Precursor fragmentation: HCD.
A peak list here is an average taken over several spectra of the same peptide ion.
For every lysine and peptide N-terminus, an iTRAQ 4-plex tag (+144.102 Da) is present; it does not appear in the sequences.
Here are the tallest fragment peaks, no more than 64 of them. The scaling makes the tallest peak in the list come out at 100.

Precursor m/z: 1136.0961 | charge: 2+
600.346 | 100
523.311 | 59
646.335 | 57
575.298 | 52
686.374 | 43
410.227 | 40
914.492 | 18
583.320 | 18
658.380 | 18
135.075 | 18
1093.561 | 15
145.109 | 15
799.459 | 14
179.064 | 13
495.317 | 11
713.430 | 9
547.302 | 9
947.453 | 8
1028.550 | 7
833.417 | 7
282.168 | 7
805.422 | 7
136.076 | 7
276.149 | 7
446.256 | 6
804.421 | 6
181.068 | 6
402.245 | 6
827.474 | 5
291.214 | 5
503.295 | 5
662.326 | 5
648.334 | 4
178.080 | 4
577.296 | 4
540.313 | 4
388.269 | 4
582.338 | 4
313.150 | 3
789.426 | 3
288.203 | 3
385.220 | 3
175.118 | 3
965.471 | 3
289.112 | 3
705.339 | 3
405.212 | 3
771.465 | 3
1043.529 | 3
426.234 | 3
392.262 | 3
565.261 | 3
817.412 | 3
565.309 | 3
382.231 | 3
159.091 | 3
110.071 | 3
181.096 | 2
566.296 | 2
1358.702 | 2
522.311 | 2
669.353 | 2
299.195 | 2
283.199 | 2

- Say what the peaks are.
  110.07 [immonium H], 136.08 [immonium Y], 145.11 [whole tag], 175.12 [y1+], 282.17 [b1+], 288.20 [y2+], 313.15 [internal PTN], 382.23 [a2+], 385.22 [y3-NH3+], 402.25 [y3+], 405.21 [internal QLY], 410.23 [b2+], 426.23 [internal NIPT], 495.32 [a3+], 503.30 [y4+], 523.31 [b3+], 582.34 [y5-H2O+], 583.32 [y5-NH3+], 600.35 [y5+], 658.38 [a4+], 669.35 [b4-NH3+], 686.37 [b4+], 713.43 [y6+], 771.47 [a5+], 799.46 [b5+], 827.47 [y7+], 914.49 [b6+], 1028.55 [y9+], 1043.53 [b7+]

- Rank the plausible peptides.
  1. HQLYIDETVNSNIPTNLR 0.99

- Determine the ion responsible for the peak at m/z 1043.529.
  Identity of m/z 1043.529: b7+ - the first 7 residues (HQLYIDE), charge 1+.

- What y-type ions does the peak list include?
  y1, y2, y3, y4, y5, y6, y7 and y9.